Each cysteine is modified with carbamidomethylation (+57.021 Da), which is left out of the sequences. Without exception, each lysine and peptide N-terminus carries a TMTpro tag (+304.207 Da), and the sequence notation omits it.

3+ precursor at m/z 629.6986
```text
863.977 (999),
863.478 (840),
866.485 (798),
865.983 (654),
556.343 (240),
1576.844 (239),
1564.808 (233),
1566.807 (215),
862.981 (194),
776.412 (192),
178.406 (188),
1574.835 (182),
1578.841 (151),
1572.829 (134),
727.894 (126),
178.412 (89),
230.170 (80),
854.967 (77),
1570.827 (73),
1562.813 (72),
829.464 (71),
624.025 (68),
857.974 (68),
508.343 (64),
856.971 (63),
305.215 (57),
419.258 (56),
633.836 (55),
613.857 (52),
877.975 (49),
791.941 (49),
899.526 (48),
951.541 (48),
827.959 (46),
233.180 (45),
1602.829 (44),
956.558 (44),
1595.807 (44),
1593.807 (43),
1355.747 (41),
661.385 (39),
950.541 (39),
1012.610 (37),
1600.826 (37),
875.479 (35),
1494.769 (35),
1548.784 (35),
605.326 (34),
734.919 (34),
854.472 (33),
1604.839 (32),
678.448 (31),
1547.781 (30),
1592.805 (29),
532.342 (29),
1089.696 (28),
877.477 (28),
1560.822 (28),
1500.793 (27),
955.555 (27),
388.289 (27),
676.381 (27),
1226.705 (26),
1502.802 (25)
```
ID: unidentified
Observed mass: 1886.074 Da

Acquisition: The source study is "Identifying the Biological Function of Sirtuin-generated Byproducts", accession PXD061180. Organism: Homo sapiens. Sample conditions: strain: HCT116; material: cell lysate; extract: soluble fraction after 48-58 °C heat gradient; multiplexed treatments: water control, O-acetyl-ADP-ribose, ADP-ribose, nicotinamide, NAD, AMP (1 mM each). The proteins had been digested by trypsin. Note that the data were acquired on Orbitrap Fusion Lumos with HCD fragmentation.